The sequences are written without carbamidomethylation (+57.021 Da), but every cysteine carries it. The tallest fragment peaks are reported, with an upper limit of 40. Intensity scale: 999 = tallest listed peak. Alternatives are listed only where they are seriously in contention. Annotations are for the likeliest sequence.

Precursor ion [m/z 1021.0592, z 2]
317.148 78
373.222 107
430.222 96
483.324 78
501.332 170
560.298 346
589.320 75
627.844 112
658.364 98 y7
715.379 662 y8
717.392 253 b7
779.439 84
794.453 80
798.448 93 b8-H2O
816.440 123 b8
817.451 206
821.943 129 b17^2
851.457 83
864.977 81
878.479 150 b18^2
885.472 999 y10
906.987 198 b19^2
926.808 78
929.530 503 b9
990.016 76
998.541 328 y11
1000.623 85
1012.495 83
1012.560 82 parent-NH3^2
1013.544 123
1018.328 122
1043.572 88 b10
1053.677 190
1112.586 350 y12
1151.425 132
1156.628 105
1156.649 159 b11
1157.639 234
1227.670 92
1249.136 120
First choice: TGKTITDVINIGIGGSDLGPL [high, 99%]
Formula: C89H153N23O31
Theoretical neutral mass: 2040.1103 Da
Intensity explained: 58%
Cleavages seen: 10 of 20

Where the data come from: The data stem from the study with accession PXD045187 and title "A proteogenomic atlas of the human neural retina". The sample was taken from Homo sapiens. Conditions of this sample: material: neural retina; clinical group: healthy (no visual impairment). Proteins were subjected to digestion with chymotrypsin. For these measurements the instrument was timsTOF Pro 2.